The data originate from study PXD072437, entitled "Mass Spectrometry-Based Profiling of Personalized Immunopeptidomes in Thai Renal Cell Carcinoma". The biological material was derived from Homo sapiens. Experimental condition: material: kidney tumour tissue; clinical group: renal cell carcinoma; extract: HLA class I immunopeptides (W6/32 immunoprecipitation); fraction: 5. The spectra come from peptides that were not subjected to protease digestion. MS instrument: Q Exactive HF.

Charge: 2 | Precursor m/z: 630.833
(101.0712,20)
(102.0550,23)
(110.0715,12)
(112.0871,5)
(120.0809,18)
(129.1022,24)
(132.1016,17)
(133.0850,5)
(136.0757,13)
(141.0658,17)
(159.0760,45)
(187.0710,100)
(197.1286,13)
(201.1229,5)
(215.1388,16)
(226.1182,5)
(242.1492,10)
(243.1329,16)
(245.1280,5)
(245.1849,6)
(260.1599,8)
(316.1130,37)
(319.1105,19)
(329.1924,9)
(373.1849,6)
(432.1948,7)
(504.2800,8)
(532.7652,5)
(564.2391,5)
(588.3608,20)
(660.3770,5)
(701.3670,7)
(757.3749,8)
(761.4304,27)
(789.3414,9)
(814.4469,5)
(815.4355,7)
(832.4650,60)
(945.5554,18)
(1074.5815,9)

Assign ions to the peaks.
101.07: immonium Q; 102.06: immonium E; 112.09: immonium R-NH3; 120.08: immonium F; 132.10: y1; 159.08: a2; 187.07: b2; 242.15: y2-H2O; 243.13: y2-NH3; 245.13: int(PF); 260.16: y2; 316.11: b3; 329.19: int(ATR); 373.18: int(PFQ); 504.28: y4; 660.38: y5; 757.37: b7; 761.43: y6; 814.45: y7-H2O; 815.44: y7-NH3; 832.47: y7; 945.56: y8; 1074.58: y9

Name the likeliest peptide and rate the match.
GEEIATRPFQL (almost certain, 99%)

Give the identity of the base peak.
The ion b2 gives the peak at m/z 187.0710; it corresponds to the first 2 residues (GE), charge 1+.

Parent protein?
Alcohol dehydrogenase class-3 (ADH5, P11766), residues 298 to 308.

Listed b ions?
b2, b3 and b7.